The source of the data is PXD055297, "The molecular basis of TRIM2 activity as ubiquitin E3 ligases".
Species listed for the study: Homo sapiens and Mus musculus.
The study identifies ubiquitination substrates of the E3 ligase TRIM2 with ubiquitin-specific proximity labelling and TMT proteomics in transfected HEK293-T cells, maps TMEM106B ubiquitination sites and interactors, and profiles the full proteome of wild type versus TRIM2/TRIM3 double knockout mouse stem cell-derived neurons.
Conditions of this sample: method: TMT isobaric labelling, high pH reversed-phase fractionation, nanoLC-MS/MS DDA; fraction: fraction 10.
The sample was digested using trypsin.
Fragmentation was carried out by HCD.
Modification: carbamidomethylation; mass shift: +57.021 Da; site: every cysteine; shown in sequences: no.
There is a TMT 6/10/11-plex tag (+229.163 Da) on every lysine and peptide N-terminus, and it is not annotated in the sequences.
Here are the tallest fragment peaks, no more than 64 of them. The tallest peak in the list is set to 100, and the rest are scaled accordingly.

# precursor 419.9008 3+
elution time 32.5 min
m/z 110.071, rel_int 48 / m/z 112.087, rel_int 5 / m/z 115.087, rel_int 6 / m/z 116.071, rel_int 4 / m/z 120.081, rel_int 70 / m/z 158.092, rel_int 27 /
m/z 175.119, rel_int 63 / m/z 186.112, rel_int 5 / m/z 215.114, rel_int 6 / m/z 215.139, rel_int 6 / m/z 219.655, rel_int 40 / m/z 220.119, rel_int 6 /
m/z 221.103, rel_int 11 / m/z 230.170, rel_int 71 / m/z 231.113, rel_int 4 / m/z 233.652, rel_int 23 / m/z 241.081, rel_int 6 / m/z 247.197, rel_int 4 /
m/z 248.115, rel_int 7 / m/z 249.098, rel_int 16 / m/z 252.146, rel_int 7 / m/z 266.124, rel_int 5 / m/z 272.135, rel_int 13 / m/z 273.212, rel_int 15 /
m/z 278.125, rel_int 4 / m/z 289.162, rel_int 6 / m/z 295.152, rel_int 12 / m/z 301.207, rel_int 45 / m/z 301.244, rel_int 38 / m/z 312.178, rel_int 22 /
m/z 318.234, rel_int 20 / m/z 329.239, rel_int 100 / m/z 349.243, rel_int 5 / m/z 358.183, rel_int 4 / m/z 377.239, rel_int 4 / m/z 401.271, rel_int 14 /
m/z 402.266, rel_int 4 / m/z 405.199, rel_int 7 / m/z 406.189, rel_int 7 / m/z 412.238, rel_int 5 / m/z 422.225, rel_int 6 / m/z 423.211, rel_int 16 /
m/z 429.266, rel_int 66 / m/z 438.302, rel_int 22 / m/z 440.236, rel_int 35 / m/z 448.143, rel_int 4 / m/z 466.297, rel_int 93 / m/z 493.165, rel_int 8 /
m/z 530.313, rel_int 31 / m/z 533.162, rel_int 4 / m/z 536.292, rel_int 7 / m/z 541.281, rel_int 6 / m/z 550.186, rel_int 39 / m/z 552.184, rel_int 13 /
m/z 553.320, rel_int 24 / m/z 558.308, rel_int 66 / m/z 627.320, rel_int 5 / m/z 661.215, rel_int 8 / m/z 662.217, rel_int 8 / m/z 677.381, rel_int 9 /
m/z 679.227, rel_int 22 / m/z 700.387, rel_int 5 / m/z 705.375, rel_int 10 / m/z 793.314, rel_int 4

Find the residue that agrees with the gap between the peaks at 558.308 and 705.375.
The residue matching the gap of 147.067 is phenylalanine (F), residue mass 147.068.

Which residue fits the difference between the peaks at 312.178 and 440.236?
A difference of 128.058 is observed; it matches glutamine (Q), residue mass 128.059.

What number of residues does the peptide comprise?
8 residues in total.

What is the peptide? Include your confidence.
AQEFLQHR, 99%

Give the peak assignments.
175.119 y1, 312.178 y2, 440.236 y3, 553.320 y4, 700.387 y5, 301.207 b1, 429.266 b2, 558.308 b3, 705.375 b4, 158.092 y1-NH3, 295.152 y2-NH3, 422.225 y3-H2O, 423.211 y3-NH3, 536.292 y4-NH3, 412.238 b2-NH3, 541.281 b3-NH3, 273.212 a1, 401.271 a2, 530.313 a3, 677.381 a4, 266.124 internal QH, 110.071 Imm-H, 112.087 Imm-R-NH3, 120.081 Imm-F, 230.170 intact tag

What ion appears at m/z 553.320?
The ion y4 gives the peak at m/z 553.320; it corresponds to the last 4 residues (LQHR), charge 1+.

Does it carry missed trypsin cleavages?
Missed sites: 0.

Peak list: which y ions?
y1, y2, y3, y4 and y5.

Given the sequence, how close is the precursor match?
The deviation from the calculated m/z of 419.9016 is -1.8 ppm.